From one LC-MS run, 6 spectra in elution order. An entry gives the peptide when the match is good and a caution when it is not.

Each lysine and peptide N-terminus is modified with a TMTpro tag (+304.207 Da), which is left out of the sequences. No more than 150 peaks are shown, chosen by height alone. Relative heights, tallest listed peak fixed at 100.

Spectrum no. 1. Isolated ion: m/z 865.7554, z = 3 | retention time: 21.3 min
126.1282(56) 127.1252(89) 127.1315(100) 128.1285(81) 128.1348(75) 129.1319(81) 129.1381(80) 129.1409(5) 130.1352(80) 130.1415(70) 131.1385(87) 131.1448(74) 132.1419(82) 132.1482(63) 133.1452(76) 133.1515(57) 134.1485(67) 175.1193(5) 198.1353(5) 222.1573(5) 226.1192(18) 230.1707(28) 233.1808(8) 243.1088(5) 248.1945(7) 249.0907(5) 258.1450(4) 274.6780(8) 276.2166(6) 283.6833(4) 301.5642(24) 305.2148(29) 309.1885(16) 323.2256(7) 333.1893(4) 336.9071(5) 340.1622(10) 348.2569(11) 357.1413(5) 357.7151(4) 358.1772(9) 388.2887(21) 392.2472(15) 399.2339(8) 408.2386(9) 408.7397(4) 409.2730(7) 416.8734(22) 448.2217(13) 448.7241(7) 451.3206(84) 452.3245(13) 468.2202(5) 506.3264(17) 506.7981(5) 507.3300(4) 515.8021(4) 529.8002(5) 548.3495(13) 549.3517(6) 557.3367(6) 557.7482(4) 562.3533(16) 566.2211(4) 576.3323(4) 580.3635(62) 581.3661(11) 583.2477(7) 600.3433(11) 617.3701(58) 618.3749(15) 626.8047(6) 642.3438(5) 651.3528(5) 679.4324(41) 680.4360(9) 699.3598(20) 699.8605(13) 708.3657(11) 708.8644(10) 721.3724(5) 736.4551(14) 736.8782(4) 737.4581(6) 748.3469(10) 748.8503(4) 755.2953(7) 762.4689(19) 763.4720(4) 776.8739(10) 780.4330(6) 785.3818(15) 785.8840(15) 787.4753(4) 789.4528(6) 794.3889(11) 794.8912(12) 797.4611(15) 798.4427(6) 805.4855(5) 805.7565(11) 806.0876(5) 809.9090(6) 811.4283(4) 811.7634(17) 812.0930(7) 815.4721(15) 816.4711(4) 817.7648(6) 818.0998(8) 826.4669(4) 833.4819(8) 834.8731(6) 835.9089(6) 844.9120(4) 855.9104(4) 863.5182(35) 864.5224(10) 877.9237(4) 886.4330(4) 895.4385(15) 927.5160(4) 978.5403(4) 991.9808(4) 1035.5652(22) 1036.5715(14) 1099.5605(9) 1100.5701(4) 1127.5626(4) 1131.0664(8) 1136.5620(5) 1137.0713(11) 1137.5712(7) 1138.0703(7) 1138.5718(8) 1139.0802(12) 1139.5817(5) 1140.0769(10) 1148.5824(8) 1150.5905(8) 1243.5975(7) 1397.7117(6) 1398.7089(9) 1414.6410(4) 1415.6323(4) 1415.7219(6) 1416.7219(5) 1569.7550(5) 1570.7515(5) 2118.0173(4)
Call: SRS(ph)PTPQNQDGDTM(ox)VEK isolated at M+1
ID confidence: 99%
Precursor neutral mass: 2594.244 Da (M+1 peak)
Labelled peaks:
tag reporter 127.1315
tag reporter 127.1252
tag reporter 131.1385
y1 451.3206
tag reporter 132.1419
tag reporter 128.1285
tag reporter 129.1319
tag reporter 130.1352
tag reporter 129.1381
tag reporter 133.1452
tag reporter 128.1348
tag reporter 131.1448
tag reporter 130.1415
tag reporter 134.1485
tag reporter 132.1482
y2 580.3635
b3-H3PO4 617.3701
tag reporter 133.1515
tag reporter 126.1282
y3 679.4324
y5-CH4SO 863.5182
cleaved tag 305.2148
y7-CH4SO 1035.5652
b10-H3PO4^2 699.3598
y4-CH4SO 762.4689
int(PQ) 226.1192
b3-H3PO4^2 309.1885
y2-H2O 562.3533
b5-H3PO4 815.4721
b3-H3PO4+i 618.3749
b1 392.2472
b5-H2O 895.4385
b12-H3PO4^2+i 785.8840
b12-H3PO4^2 785.3818
y7-CH4SO+i 1036.5715
b5-H2O^2 448.2217
y1+i 452.3245
b10-H3PO4^2+i 699.8605
b2 548.3495
b4-H2O 794.3889
y2+i 581.3661
y5-CH4SO+i 864.5224
b10^2 748.3469
int(PQN) 340.1622
y3+i 680.4360
b3^2 358.1772
y7 1099.5605
b5-H3PO4^2 408.2386
b10-H3PO4+i 1398.7089
y8-CH4SO 1150.5905
b2^2 274.6780
b5-H2O^2+i 448.7241
int(PQNQD) 583.2477
b8^2 626.8047
b13-H3PO4^2 835.9089
b10-H3PO4 1397.7117
b2+i 549.3517
int(TM(ox)) 249.0907
b12-H3PO4 1569.7550
int(QN) 243.1088
tag reporter 129.1409
b12-H3PO4+i 1570.7515
int(PQNQ) 468.2202
y4 826.4669
b10^2+i 748.8503
b4-H3PO4^2 357.7151
b5-H3PO4+i 816.4711
y5 927.5160
y6-CH4SO 978.5403
y7+i 1100.5701
b5-H3PO4^2+i 408.7397
y4-CH4SO+i 763.4720

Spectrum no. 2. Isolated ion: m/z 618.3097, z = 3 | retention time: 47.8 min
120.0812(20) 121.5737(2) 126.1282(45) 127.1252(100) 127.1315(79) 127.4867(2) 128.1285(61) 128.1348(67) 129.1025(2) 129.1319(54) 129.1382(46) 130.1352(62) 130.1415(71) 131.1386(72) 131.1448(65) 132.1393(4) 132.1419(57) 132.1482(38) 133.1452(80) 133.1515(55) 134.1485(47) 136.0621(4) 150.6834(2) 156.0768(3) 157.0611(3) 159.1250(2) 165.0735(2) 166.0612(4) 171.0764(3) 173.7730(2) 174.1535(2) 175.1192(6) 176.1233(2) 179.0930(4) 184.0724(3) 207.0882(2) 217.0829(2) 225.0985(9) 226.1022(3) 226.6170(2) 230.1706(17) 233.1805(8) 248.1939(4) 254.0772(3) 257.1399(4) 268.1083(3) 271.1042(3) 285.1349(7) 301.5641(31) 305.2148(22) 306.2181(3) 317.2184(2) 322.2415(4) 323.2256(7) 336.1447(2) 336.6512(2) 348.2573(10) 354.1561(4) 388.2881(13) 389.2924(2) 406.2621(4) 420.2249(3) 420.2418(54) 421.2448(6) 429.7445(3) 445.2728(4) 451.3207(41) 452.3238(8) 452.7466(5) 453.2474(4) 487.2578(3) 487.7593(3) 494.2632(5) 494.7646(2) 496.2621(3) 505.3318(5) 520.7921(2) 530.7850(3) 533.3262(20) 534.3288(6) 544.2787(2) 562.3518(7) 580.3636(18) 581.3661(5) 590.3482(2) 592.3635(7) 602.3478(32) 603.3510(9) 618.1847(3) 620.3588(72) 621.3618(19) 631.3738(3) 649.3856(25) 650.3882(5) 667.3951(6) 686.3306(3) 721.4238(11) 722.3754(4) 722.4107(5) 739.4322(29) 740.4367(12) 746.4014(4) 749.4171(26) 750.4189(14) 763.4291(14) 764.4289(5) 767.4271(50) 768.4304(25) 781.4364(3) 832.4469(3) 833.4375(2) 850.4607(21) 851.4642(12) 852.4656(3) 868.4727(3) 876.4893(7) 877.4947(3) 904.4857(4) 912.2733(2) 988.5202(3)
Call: DLSFHS(ph)NSEK isolated at M+1
ID confidence: 90%
Competing matches: DLSFHSNS(ph)EK isolated at M+1 (10%)
Too few site-determining ions to place the modification firmly.
Precursor neutral mass: 1851.907 Da (M+1 peak)
Labelled peaks (best match):
tag reporter 127.1252
tag reporter 133.1452
tag reporter 127.1315
b3 620.3588
tag reporter 131.1386
tag reporter 130.1415
tag reporter 128.1348
tag reporter 131.1448
tag reporter 130.1352
tag reporter 128.1285
tag reporter 132.1419
tag reporter 133.1515
b1 420.2418
tag reporter 129.1319
b4 767.4271
tag reporter 134.1485
tag reporter 129.1382
tag reporter 126.1282
y1 451.3207
tag reporter 132.1482
b3-H2O 602.3478
a4 739.4322
b4-H2O 749.4171
b4+i 768.4304
y3-H2O 649.3856
cleaved tag 305.2148
y5-H3PO4 850.4607
immonium F 120.0812
b2 533.3262
b3+i 621.3618
y2 580.3636
b4-H2O+i 750.4189
y4-H2O 763.4291
y5-H3PO4+i 851.4642
a4+i 740.4367
b3-H2O+i 603.3510
y1+i 452.3238
a3 592.3635
int(FH) 285.1349
y2-H2O 562.3518
a5 876.4893
b1+i 421.2448
b2+i 534.3288
y3 667.3951
a2 505.3318
y4-H2O+i 764.4289
b5^2 452.7466
y3-H2O+i 650.3882
y2+i 581.3661
y6-H3PO4^2 494.2632
b5 904.4857
b5^2+i 453.2474
int(FH-CO) 257.1399
tag reporter 132.1393
cleaved tag+i 306.2181
a5+i 877.4947
y5-H3PO4+2i 852.4656
b6-H3PO4^2+i 487.7593
y4 781.4364
b6-H3PO4^2 487.2578
int(SE) 217.0829
y6-H3PO4^2+i 494.7646
b7-H3PO4^2 544.2787

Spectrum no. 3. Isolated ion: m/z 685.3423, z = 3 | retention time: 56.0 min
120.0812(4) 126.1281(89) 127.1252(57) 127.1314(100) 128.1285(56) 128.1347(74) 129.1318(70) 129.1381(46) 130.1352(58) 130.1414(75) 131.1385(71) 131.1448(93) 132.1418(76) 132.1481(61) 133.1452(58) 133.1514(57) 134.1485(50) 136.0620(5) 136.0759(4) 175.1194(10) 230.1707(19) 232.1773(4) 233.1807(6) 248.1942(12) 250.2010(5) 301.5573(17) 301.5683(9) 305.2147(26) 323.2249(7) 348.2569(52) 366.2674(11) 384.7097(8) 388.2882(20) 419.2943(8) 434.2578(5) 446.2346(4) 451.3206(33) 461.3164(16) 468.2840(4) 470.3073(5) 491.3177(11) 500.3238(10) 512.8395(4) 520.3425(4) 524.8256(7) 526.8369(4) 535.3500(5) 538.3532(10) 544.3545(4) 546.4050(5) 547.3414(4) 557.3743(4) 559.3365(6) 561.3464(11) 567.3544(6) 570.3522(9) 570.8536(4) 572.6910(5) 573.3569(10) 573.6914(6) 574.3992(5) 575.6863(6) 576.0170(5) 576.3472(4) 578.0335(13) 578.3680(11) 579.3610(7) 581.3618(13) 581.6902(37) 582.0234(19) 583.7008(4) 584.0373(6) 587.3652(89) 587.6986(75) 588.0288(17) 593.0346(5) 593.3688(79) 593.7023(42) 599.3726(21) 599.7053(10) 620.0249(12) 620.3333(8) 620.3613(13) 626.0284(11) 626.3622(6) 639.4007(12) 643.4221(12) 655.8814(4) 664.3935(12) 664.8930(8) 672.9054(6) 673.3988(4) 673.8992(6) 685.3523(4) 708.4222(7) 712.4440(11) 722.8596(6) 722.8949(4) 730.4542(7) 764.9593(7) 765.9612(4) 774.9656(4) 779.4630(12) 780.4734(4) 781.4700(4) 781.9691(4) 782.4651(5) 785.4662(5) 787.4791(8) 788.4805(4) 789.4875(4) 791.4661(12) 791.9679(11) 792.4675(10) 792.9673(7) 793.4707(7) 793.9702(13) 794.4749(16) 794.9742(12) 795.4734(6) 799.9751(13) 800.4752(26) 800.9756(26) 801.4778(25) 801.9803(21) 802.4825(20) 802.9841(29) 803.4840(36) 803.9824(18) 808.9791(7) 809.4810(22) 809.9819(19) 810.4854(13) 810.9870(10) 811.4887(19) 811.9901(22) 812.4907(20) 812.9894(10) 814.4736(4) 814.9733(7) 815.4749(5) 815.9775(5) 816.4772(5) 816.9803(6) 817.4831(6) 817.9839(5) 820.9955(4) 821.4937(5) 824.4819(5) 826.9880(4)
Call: RLS(ph)S(ph)LRAS(ph)TSK
ID confidence: 40%
Competing matches: RLSS(ph)LRAST(ph)S(ph)K (15%); RLS(ph)SLRAST(ph)S(ph)K (15%)
Too few site-determining ions to place the modification firmly.
Precursor neutral mass: 2053.005 Da
Labelled peaks (best match):
tag reporter 127.1314
tag reporter 131.1448
tag reporter 126.1281
tag reporter 132.1418
tag reporter 130.1414
tag reporter 128.1347
tag reporter 131.1385
tag reporter 129.1318
tag reporter 132.1481
tag reporter 133.1452
tag reporter 130.1352
tag reporter 127.1252
tag reporter 133.1514
tag reporter 128.1285
tag reporter 134.1485
tag reporter 129.1381
y1 451.3206
cleaved tag 305.2147
b1 461.3164
y3 639.4007
y5-H3PO4 779.4630
b3-H3PO4 643.4221
y2 538.3532
y7-H3PO4^2 524.8256
y4-H3PO4 708.4222
a2 546.4050
b2 574.3992
y6-H3PO4^2 468.2840
y2-H2O 520.3425
y5-H3PO4+2i 781.4700
y5-H3PO4+i 780.4734
b2-NH3 557.3743

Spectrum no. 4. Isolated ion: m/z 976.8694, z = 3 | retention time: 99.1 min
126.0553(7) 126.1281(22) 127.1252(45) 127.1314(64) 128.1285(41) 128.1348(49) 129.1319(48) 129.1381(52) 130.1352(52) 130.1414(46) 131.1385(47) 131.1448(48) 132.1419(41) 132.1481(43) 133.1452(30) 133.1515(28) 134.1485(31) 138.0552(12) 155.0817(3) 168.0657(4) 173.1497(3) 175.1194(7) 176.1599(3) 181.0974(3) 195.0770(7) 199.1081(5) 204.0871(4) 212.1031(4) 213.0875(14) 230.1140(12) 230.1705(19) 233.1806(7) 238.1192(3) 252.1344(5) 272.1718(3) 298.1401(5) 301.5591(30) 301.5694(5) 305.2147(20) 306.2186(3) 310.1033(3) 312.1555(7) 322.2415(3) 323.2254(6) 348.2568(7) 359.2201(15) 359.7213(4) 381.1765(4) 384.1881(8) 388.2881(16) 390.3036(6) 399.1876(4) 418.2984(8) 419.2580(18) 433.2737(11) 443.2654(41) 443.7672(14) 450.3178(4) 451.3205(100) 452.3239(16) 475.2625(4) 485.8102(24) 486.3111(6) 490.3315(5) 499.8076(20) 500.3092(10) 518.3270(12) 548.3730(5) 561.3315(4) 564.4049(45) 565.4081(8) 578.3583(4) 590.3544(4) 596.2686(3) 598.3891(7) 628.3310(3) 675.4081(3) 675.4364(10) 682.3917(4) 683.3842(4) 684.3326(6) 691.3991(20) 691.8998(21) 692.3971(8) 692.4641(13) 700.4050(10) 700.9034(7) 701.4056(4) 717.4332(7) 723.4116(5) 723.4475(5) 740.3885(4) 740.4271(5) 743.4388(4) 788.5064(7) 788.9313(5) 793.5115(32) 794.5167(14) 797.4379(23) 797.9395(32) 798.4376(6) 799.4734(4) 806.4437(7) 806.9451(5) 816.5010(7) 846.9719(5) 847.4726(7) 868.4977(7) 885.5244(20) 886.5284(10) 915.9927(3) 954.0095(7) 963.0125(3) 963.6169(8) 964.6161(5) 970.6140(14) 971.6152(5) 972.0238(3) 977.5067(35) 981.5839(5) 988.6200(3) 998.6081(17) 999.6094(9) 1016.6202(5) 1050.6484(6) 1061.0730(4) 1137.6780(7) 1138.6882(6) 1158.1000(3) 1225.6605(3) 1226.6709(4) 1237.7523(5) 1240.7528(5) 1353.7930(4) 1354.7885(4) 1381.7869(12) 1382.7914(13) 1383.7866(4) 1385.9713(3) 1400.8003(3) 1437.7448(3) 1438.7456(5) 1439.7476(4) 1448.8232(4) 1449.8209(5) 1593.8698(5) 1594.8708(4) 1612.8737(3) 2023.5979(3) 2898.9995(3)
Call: QQRVS(ph)LPTANPDVSSGITQIK isolated at M+1
ID confidence: 99%
Precursor neutral mass: 2927.586 Da (M+1 peak)
Labelled peaks:
y1 451.3205
tag reporter 127.1314
tag reporter 129.1381
tag reporter 130.1352
tag reporter 128.1348
tag reporter 131.1448
tag reporter 129.1319
tag reporter 131.1385
tag reporter 130.1414
tag reporter 127.1252
y2 564.4049
tag reporter 132.1481
b5-H3PO4^2 443.2654
tag reporter 128.1285
tag reporter 132.1419
y4 793.5115
b12-H3PO4^2+i 797.9395
tag reporter 134.1485
tag reporter 133.1452
tag reporter 133.1515
b12-H3PO4^2 797.4379
tag reporter 126.1281
b10-H3PO4^2+i 691.8998
b6-H3PO4^2 499.8076
b5-H3PO4 885.5244
b10-H3PO4^2 691.3991
cleaved tag 305.2147
b6-H3PO4 998.6081
y1+i 452.3239
b3^2 359.2201
int(PD) 213.0875
y4+i 794.5167
b5-H3PO4^2+i 443.7672
b10-H3PO4+i 1382.7914
y3 692.4641
b10-H3PO4 1381.7869
int(TQ) 230.1140
b1 433.2737
b5-H3PO4+i 886.5284
b3-NH3 700.4050
y3-NH3 675.4364
b6-H3PO4^2+i 500.3092
b6-H3PO4+i 999.6094
y2+i 565.4081
y6 963.6169
int(PTAN) 384.1881
b10-H3PO4^2+2i 692.3971
a4 788.5064
y8 1137.6780
b3 717.4332
b4 816.5010
b13-H3PO4^2+i 847.4726
int(PDV) 312.1555
b12-H3PO4^2+2i 798.4376
y7 1050.6484
y8+i 1138.6882
b12-H3PO4 1593.8698
y11+i 1449.8209
y6+i 964.6161
b13-H3PO4^2 846.9719
int(PT) 199.1081
b3-NH3+i 701.4056
b4-NH3 799.4734
b12-H3PO4+i 1594.8708
int(NP) 212.1031
b10^2 740.3885
b10-H3PO4+2i 1383.7866
b3^2+i 359.7213
y11 1448.8232
int(PDVS) 399.1876
b2 561.3315
cleaved tag+i 306.2186
int(PT-H2O) 181.0974
int(PTANPD) 596.2686

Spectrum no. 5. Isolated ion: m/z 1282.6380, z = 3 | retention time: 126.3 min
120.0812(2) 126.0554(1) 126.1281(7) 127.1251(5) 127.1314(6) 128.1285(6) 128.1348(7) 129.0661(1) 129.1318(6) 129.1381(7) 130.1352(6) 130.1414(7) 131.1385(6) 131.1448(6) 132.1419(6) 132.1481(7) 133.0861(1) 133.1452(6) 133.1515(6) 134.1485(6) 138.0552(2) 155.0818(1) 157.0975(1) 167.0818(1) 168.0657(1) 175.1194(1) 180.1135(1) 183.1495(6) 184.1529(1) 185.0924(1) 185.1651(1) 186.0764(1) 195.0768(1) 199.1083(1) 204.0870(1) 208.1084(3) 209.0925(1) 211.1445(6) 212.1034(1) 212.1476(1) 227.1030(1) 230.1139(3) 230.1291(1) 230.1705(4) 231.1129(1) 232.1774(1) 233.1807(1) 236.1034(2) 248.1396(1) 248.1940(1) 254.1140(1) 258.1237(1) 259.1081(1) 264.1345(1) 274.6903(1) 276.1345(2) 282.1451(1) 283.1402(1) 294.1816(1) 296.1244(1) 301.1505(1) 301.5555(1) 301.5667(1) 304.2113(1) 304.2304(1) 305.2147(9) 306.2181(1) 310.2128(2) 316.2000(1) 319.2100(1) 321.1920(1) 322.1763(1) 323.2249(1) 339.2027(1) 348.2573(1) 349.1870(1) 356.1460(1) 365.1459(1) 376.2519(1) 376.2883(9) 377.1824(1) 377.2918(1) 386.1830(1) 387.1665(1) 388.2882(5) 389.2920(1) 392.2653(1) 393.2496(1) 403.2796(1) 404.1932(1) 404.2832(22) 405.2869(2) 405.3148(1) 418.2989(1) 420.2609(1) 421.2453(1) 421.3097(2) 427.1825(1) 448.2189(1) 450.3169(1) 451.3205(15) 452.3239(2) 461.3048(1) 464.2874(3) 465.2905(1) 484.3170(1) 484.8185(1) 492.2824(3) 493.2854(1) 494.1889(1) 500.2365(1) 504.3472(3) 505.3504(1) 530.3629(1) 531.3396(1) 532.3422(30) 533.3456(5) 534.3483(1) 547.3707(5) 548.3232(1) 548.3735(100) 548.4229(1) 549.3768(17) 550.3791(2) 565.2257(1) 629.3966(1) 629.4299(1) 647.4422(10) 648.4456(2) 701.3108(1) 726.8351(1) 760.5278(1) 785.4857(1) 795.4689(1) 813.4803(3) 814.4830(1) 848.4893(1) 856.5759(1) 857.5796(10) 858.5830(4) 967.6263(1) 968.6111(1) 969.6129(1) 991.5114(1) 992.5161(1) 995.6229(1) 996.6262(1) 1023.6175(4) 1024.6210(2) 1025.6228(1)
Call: VQPPSPLPS(ph)SIDSNSS(ph)PEEATQFQPIVPK isolated at M+1
ID confidence: 15%
Competing matches: VQPPSPLPSS(ph)IDSNSS(ph)PEEATQFQPIVPK isolated at M+1 (15%); VQPPSPLPSSIDS(ph)NSS(ph)PEEATQFQPIVPK isolated at M+1 (10%); VQPPSPLPSSIDSNSS(ph)PEEAT(ph)QFQPIVPK isolated at M+1 (10%)
Too few site-determining ions to place the modification firmly.
Precursor neutral mass: 3844.892 Da (M+1 peak)
Labelled peaks (best match):
y2 548.3735
b2 532.3422
b1 404.2832
y2+i 549.3768
y1 451.3205
y5 857.5796
y3 647.4422
a1 376.2883
cleaved tag 305.2147
tag reporter 128.1348
tag reporter 126.1281
tag reporter 129.1381
tag reporter 130.1414
tag reporter 132.1481
tag reporter 129.1318
int(PL) 211.1445
tag reporter 128.1285
tag reporter 131.1385
tag reporter 132.1419
int(PL-CO) 183.1495
tag reporter 127.1314
tag reporter 133.1515
tag reporter 131.1448
tag reporter 134.1485
tag reporter 130.1352
tag reporter 133.1452
tag reporter 127.1251
b2+i 533.3456
b7 1023.6175
y5+i 858.5830
b5 813.4803
a2 504.3472
int(PPSPL) 492.2824
int(TQ) 230.1139
b7+i 1024.6210
y3+i 648.4456
b1+i 405.2869
immonium F 120.0812
y1+i 452.3239
int(PIV) 310.2128
int(QF) 276.1345
y2+2i 550.3791
a7 995.6229
y2-H2O 530.3629
y2^2 274.6903
y6-NH3 968.6111
int(PS-H2O) 167.0818
int(PE) 227.1030
b3 629.3966
int(PPS) 282.1451
b5+i 814.4830
int(PEE) 356.1460
int(QFQ) 404.1932
y3-H2O 629.4299
int(ATQ-H2O) 283.1402
int(QPI) 339.2027
int(PS) 185.0924
b5-H2O 795.4689
int(TQF) 377.1824
a5 785.4857
y4 760.5278
int(PPS-H2O) 264.1345
int(PL)+i 212.1476
int(PS-CO) 157.0975
int(PPSPL)+i 493.2854
y6-NH3+i 969.6129
int(PE-H2O) 209.0925
a1+i 377.2918
int(ATQ) 301.1505
int(PEEA) 427.1825
int(TQ-H2O) 212.1034
int(ATQF) 448.2189
int(PE-CO) 199.1083
b7+2i 1025.6228
int(PL-CO)+i 184.1529
a7+i 996.6262
cleaved tag+i 306.2181
b2+2i 534.3483
int(QF-CO) 248.1396
a2+i 505.3504

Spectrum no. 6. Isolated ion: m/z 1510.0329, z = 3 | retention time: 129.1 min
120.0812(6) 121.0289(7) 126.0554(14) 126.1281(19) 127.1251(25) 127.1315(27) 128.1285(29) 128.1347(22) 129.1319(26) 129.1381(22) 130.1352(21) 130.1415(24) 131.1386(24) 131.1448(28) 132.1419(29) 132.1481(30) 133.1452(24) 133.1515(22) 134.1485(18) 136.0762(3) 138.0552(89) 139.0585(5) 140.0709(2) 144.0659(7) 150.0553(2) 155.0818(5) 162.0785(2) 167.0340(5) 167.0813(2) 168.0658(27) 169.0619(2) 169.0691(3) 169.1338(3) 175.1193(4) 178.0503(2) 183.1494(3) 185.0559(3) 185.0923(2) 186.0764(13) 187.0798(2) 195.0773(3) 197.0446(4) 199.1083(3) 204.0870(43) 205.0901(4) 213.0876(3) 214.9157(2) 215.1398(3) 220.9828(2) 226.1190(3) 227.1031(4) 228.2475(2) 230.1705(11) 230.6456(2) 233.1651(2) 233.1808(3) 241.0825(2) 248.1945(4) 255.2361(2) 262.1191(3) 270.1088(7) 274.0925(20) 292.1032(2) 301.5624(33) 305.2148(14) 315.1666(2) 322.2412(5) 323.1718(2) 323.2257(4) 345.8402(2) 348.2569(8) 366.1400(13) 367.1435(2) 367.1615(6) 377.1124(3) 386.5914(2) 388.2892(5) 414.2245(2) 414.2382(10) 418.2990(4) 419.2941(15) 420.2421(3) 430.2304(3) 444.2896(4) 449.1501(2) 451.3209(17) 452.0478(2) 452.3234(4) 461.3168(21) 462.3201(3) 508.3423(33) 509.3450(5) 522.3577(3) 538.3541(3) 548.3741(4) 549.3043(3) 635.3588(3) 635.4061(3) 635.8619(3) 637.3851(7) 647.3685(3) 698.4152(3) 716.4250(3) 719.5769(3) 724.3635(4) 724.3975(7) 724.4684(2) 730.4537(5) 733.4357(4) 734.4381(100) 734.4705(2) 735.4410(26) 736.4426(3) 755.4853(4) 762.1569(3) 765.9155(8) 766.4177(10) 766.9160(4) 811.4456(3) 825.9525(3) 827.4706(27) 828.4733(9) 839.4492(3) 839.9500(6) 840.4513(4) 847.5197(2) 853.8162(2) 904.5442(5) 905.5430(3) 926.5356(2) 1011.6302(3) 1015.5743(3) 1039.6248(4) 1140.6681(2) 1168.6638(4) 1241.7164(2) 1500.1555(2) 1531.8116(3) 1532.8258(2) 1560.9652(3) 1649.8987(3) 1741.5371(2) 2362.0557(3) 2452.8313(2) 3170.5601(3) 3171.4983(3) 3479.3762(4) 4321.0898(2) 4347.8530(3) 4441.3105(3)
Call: RPPGDVLETFNFLENADDS(ph)DEEENDM(ox)IEGIPEGK isolated at M+2
ID confidence: 60%
Competing matches: RPPGDVLETFN(deam)FLENADDS(ph)DEEENDM(ox)IEGIPEGK isolated at M+1 (15%); RPPGDVLETFNFLENADDS(ph)DEEEN(deam)DM(ox)IEGIPEGK isolated at M+1 (5%)
Either deamidation, or the instrument picked a heavier isotope.
Precursor neutral mass: 4527.077 Da (M+2 peak)
Labelled peaks (best match):
y4 734.4381
y2 508.3423
tag reporter 132.1481
tag reporter 128.1285
tag reporter 132.1419
tag reporter 131.1448
tag reporter 127.1315
b5 827.4706
y4+i 735.4410
tag reporter 129.1319
tag reporter 127.1251
tag reporter 130.1415
tag reporter 131.1386
tag reporter 133.1452
tag reporter 133.1515
tag reporter 129.1381
tag reporter 128.1347
b1 461.3168
tag reporter 130.1352
tag reporter 126.1281
tag reporter 134.1485
y1 451.3209
cleaved tag 305.2148
b11^2+i 766.4177
b5^2 414.2382
b5+i 828.4733
b11^2 765.9155
y3 637.3851
int(PGD) 270.1088
immonium F 120.0812
int(PPGD) 367.1615
b12^2+i 839.9500
y6 904.5442
y2+i 509.3450
b8 1168.6638
b12^2+2i 840.4513
y1+i 452.3234
b11^2+2i 766.9160
b7 1039.6248
b12^2 839.4492
y6+i 905.5430
y4+2i 736.4426
y7-H2O 1015.5743
b1+i 462.3201
b9^2+i 635.8619
int(NDM(ox)) 377.1124
b9^2 635.3588
y4-H2O 716.4250
a7 1011.6302
y5 847.5197
a8 1140.6681
b6 926.5356

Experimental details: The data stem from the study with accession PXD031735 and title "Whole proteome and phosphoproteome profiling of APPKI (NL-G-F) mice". Species of origin: Mus musculus. Brain proteome and phosphoproteome of APP knock-in (NL-G-F) mice were profiled with TMT labelling and compared with wild type controls to understand molecular changes in amyloid pathology. enzyme=trypsin. Instrument: Q Exactive HF, HCD.